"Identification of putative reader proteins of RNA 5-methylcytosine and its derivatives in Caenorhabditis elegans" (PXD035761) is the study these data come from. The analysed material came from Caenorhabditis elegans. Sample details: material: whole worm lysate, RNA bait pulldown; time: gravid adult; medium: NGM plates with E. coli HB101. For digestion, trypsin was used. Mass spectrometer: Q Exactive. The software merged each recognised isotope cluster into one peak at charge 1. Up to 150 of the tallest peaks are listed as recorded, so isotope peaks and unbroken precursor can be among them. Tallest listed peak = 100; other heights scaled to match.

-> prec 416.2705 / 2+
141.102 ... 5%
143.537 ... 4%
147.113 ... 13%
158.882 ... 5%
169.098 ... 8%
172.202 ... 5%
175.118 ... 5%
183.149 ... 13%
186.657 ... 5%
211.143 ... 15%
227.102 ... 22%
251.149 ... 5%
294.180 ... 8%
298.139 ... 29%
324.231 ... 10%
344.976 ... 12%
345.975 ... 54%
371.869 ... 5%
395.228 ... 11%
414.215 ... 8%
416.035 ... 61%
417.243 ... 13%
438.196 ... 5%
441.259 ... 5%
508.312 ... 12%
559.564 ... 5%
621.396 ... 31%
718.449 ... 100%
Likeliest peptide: IPLITFK, probability 0.99
Modified residues: none | Monoisotopic mass: 830.5266 Da | Precursor error: -0.2 ppm | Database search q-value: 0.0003 | Neutral mass: 830.526 Da | Order taken from the database: none
Peaks accounted for:
718.449: y6
621.396: y5
211.143: b2
183.149: a2
147.113: y1
508.312: y4
395.228: y3
324.231: b3
294.180: y2